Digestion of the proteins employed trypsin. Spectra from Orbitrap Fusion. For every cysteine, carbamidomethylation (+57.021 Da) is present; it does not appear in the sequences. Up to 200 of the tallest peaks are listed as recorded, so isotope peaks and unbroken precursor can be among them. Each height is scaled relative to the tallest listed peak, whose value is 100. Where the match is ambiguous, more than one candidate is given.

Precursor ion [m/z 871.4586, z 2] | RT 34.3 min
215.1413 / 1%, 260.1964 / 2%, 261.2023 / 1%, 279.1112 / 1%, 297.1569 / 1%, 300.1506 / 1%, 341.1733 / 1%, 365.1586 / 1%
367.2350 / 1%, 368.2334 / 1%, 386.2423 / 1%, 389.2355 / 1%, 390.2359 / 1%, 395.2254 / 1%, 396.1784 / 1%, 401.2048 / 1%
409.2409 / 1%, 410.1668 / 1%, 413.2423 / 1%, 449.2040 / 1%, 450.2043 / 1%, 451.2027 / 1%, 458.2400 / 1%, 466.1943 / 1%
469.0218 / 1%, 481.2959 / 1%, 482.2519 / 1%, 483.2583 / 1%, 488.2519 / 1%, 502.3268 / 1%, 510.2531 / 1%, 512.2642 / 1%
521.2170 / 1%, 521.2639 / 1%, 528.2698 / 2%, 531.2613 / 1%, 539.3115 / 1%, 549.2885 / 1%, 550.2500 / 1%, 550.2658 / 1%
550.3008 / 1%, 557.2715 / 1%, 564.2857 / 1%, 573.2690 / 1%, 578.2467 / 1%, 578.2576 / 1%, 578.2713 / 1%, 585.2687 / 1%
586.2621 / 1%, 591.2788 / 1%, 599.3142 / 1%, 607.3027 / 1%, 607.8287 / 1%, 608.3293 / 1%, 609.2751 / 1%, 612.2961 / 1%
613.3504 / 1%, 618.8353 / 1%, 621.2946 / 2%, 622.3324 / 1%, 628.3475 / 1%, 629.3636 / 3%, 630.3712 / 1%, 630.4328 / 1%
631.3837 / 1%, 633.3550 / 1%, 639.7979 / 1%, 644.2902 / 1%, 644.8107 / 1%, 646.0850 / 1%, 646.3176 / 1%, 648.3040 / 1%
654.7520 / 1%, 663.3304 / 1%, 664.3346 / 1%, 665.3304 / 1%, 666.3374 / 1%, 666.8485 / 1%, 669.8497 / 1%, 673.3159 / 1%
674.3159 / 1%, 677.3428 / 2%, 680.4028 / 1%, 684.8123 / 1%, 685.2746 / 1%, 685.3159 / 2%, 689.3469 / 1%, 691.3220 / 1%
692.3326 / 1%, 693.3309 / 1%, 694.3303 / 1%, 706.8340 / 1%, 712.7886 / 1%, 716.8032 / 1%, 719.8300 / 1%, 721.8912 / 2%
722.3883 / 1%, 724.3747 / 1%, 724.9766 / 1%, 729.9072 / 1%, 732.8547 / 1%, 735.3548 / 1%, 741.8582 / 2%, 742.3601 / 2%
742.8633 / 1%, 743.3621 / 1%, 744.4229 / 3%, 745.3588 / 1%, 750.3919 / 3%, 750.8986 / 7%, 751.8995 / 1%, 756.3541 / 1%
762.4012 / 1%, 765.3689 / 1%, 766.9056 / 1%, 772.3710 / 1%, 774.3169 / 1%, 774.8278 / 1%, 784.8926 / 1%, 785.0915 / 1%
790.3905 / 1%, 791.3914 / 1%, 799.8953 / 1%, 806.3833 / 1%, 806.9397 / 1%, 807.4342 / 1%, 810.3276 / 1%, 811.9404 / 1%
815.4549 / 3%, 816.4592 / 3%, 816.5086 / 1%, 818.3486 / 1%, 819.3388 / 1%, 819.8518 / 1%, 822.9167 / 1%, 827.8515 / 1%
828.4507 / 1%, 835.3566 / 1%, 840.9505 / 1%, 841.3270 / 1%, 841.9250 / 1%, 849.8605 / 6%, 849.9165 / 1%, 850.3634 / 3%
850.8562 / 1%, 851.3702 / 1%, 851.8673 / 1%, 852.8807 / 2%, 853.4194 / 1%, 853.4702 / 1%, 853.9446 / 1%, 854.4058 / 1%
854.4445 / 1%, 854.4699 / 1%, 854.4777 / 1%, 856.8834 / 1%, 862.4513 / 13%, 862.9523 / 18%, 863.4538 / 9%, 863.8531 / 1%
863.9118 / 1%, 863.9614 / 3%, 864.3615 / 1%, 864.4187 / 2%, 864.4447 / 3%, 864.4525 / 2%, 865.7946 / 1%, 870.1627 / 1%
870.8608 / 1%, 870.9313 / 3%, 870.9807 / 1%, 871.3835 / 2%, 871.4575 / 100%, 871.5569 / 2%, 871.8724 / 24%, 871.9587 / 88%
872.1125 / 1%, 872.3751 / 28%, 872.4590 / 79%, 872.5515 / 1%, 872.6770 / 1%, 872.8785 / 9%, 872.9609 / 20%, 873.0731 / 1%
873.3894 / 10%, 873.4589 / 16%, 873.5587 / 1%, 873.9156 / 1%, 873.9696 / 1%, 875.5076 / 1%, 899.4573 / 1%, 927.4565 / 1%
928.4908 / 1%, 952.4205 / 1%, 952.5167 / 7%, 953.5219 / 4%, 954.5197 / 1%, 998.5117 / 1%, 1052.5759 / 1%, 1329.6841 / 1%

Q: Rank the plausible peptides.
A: ELGIDYVHANQLEIK
Posterior probability: 99%

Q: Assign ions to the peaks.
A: y2 at 260.1964, y3 at 389.2355, y4 at 502.3268, y6 at 744.4229, y7 at 815.4549, y8 at 952.5167, y10^2 at 607.8287, y11 at 1329.6841, y11^2 at 665.3304, y12^2 at 721.8912, y13^2 at 750.3919, y14^2 at 806.9397, b3 at 300.1506, b4 at 413.2423, b5 at 528.2698, b6 at 691.3220, b7 at 790.3905, b8 at 927.4565, b9 at 998.5117, b12^2 at 677.3428, b13^2 at 741.8582, y5-NH3 at 613.3504, y10-NH3^2 at 599.3142, b4-H2O at 395.2254, b5-H2O at 510.2531, b6-H2O at 673.3159, b7-H2O at 772.3710, b11-NH3^2 at 612.2961, b13-H2O^2 at 732.8547, a2 at 215.1413, a6 at 663.3304, a7 at 762.4012, a8 at 899.4573, prec-H2O^2 at 862.4513, prec-NH3^2 at 862.9523, prec^2 at 871.4575, internal GIDY at 449.2040, internal HANQ at 451.2027, y2 isotope at 261.2023, y3 isotope at 390.2359, y10^2 isotope at 608.3293, y12^2 isotope at 722.3883, b13^2 isotope at 742.3601, b13^2 2nd isotope at 742.8633, b13^2 3rd isotope at 743.3621, b7 isotope at 791.3914, y14^2 isotope at 807.4342, prec-NH3^2 isotope at 863.4538, prec-NH3^2 2nd isotope at 863.9614, prec^2 isotope at 871.9587, prec^2 2nd isotope at 872.4590, y8 isotope at 953.5219, y8 2nd isotope at 954.5197

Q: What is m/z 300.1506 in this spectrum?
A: m/z 300.1506 is due to b3, that is, the first 3 residues (ELG), charge 1+.